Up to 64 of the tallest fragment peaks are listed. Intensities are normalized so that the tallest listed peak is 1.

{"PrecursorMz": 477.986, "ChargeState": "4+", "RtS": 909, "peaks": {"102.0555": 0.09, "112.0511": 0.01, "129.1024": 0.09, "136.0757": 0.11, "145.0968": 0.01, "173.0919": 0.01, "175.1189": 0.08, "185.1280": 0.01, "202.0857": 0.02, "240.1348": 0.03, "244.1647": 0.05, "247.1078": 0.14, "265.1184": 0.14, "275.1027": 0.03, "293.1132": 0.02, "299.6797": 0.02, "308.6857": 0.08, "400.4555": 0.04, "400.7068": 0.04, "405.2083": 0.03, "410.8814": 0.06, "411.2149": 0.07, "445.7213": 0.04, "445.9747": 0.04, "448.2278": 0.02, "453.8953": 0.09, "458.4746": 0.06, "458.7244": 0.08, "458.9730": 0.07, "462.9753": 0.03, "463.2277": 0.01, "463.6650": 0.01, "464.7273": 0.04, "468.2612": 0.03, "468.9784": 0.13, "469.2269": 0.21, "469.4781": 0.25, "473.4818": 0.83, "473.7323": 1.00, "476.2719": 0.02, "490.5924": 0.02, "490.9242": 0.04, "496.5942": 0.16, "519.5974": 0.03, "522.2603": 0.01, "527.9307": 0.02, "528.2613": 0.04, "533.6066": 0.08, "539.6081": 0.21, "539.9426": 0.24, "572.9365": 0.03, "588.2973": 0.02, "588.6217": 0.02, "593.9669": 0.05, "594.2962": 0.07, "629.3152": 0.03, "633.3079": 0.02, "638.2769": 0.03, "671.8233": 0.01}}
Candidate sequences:
1) EYEKEAEREEERRR (confidence 0.99)
Modifications: none
Intensity explained: 67%
From protein: RNA-binding protein 25 (RBM25, P49756)
Protein positions: 474-487
Order not fixed by the main ion series: A6-E10
Interpreted peaks: a1 = 102.0555, imm(Y) = 136.0757, y1 = 175.1189, y3 2+ = 244.1647, a2 = 265.1184, b2-H2O = 275.1027, b2 = 293.1132, y4-H2O 2+ = 299.6797, y4 2+ = 308.6857, y9 3+ = 410.8814, y9 3+ isotope = 411.2149, y13 4+ = 445.7213, y13 4+ isotope = 445.9747, y10 3+ = 453.8953, prec-H2O 4+ = 473.4818, prec-NH3 4+ = 473.7323, y11 3+ = 496.5942, y12 3+ = 539.6081, y12 3+ isotope = 539.9426, y13 3+ = 593.9669, y13 3+ isotope = 594.2962, b10-H2O 2+ = 638.2769, y10-NH3 2+ = 671.8233

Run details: Source species: Homo sapiens. Conditions of this sample: extract: whole proteome; method: triplex SILAC (light/medium/heavy), basic reversed-phase fractionation, Q Exactive; silac mix: light DMSO, medium lenalidomide 1 uM, heavy lenalidomide 10 uM; fraction: 03. Digested with trypsin. Fragmentation used: HCD.